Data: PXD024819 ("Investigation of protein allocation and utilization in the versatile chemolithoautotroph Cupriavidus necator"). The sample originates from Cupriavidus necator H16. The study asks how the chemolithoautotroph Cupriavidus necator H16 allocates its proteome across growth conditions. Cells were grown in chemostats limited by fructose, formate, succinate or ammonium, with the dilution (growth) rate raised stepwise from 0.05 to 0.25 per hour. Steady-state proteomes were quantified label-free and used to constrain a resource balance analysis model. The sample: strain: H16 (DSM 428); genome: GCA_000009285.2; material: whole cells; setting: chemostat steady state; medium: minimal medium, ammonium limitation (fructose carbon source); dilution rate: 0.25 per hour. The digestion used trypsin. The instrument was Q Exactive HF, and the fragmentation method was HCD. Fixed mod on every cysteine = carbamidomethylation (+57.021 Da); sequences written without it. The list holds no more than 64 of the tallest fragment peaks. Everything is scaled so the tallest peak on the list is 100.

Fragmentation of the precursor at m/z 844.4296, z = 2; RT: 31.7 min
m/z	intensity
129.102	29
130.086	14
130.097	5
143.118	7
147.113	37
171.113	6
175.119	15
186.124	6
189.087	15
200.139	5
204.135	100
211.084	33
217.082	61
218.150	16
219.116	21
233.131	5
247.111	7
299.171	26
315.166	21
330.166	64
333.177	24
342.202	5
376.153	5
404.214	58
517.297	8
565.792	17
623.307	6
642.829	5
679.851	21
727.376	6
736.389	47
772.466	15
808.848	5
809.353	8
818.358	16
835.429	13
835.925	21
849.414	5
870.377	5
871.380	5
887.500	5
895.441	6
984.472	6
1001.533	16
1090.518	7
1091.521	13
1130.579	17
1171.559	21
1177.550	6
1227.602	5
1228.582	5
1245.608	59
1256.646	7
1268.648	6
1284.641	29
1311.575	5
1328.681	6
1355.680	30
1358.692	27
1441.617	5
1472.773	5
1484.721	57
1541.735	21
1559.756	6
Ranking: {"SELLDENDRVIAEGK": "99%"}
Modifications: none
Molecular formula: C70H118N20O28
Share of listed intensity explained: 77%
Protein: DNA-directed RNA polymerase subunit beta' (rpoC, Q0K607)
Taxon: Cupriavidus necator
Residues the ladder does not order: S1-E2, R9-V10
Marked peaks:
- y1-H2O, 129.102
- y1-NH3, 130.086
- y1, 147.113
- y2-H2O, 186.124
- a2, 189.087
- y2, 204.135
- b2, 217.082
- y3-H2O, 315.166
- b3, 330.166
- y3, 333.177
- int LLD, 342.202
- y4, 404.214
- y5, 517.297
- y10++, 565.792
- y11++, 623.307
- b11++, 642.829
- y12++, 679.851
- y13++, 736.389
- y7, 772.466
- precursor-H2O++, 835.429
- precursor-H2O++ 13C, 835.925
- y8, 887.500
- y9, 1001.533
- y10, 1130.579
- b10, 1171.559
- y11-H2O, 1227.602
- y11-NH3, 1228.582
- y11, 1245.608
- a11, 1256.646
- b11, 1284.641
- b12, 1355.680
- y12, 1358.692
- b13, 1484.721
- b14, 1541.735